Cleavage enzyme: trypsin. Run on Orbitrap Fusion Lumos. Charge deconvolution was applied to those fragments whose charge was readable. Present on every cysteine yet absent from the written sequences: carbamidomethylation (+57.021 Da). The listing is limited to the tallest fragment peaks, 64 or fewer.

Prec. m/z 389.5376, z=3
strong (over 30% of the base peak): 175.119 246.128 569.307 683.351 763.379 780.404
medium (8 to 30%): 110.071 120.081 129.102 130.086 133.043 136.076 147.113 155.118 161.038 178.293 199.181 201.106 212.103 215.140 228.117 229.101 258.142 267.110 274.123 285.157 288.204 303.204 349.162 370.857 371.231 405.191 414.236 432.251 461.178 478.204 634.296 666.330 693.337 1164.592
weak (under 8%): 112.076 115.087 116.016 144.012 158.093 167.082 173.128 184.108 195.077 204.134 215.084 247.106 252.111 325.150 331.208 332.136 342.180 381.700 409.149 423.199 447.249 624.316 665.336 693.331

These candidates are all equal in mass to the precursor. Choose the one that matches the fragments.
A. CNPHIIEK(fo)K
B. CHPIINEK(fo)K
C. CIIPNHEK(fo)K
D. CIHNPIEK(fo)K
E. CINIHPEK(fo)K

CIIPNHEK(fo)K, option C. Ion types: b and y; matched: 3 for A, 3 for B, 10 for C, 5 for D and 5 for E.

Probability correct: 90%
Matched peaks: 780.40 is y6 | 246.13 is a2 | 763.38 is y6-NH3 | 683.35 is y5 | 569.31 is y4 | 129.10 is y1-H2O | 147.11 is y1 | 303.20 is y2 | 133.04 is a1 | 274.12 is b2 | 130.09 is y1-NH3 | 110.07 is H immonium | 432.25 is y3 | 414.24 is y3-H2O | 478.20 is int. PNHE | 634.30 is int. PNHEK(fo) | 212.10 is int. PN | 267.11 is int. HE | 666.33 is y5-NH3 | 285.16 is y4^2 | 405.19 is int. HEK(fo)-H2O | 349.16 is int. PNH | 342.18 is y5^2 | 252.11 is int. NH | 381.70 is y6-H2O^2 | 423.20 is int. HEK(fo) | 665.34 is y5-H2O | 447.25 is y7^2 | 184.11 is int. PN-CO